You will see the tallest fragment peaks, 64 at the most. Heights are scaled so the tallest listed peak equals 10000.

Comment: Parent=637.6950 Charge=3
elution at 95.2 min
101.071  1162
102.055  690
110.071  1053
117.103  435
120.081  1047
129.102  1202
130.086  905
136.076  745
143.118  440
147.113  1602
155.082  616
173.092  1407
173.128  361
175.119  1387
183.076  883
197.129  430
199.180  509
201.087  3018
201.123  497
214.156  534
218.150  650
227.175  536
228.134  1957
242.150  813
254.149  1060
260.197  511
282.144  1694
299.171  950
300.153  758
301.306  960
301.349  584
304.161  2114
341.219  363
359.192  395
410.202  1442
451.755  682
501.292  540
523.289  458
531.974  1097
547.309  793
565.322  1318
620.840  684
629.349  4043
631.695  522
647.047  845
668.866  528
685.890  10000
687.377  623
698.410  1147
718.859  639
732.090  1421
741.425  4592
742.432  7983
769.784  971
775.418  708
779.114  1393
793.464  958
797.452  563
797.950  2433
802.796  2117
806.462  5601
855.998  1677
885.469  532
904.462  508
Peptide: Q(+0.98)AVQILQQVTVRLEER
Probability correct: 99%
Mods: deamidation on Q1
Molecular formula: C82H143N25O27
Backbone bonds with an ion: 10 of 15
Taxon: Mus musculus
Neutral mass: 1910.063 Da
Assignments: 101.071 -> immonium Q, 102.055 -> a1, 173.092 -> a2, 173.128 -> internal VT-CO, 175.119 -> y1, 183.076 -> b2-H2O, 199.180 -> internal IL-CO, 201.087 -> b2, 201.123 -> internal VT, 214.156 -> internal QI-CO, 227.175 -> internal IL, 228.134 -> internal VQ, 242.150 -> internal QI, 282.144 -> b3-H2O, 299.171 -> internal AVQ, 300.153 -> b3, 304.161 -> y2, 341.219 -> internal VQI, 410.202 -> b4-H2O, 451.755 -> y7 2+, 501.292 -> y8 2+, 523.289 -> b5-H2O, 565.322 -> y9 2+, 620.840 -> y10-NH3 2+, 629.349 -> y10 2+, 631.695 -> parent-H2O 3+, 685.890 -> y11 2+, 742.432 -> y12 2+, 797.452 -> y13-H2O 2+, 797.950 -> y13-NH3 2+, 806.462 -> y13 2+, 855.998 -> y14 2+

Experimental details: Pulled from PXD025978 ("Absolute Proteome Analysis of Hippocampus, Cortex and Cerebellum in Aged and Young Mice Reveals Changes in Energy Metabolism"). Species: Mus musculus. Peptides were produced with trypsin as the protease. Acquisition details: instrument Q Exactive HF, fragmentation HCD.